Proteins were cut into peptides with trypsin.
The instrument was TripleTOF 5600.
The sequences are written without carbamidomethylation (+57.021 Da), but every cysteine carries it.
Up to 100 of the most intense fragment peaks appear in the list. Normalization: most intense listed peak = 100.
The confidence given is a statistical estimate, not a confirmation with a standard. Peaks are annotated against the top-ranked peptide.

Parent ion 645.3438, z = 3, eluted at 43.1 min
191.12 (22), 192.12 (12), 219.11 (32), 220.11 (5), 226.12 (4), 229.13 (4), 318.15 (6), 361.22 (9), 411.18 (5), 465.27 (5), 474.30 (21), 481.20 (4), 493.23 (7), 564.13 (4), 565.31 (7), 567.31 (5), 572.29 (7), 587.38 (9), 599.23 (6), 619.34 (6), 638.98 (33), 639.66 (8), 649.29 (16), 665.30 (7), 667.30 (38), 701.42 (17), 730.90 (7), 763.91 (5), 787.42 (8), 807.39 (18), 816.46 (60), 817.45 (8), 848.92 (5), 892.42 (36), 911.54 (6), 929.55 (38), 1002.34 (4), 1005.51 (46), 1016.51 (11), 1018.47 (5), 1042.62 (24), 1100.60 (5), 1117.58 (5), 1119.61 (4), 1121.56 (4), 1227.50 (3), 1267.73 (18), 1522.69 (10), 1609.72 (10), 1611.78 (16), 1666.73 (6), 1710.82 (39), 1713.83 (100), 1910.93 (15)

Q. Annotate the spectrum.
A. y3 +SVR = 361.22, y4 +L = 474.30, y5 +L = 587.38, y6 +N = 701.42, y7 +D = 816.46, y8 +I = 929.55, y8++ = 465.27, y9 +L = 1042.62, y11 +PQ = 1267.73, b4 = 481.20, b6 +SV = 667.30, b8 +PQ = 892.42, b9 +L = 1005.51, b13++ = 730.90, b14++ +L = 787.42, y8-H2O = 911.54, b6-H2O = 649.29, b10-H2O = 1100.60, parent-NH3+++ = 639.66, internal PQ = 226.12, internal PQLID = 567.31

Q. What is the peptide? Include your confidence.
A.
1) LDHDSVPQLIDNLLSVR, high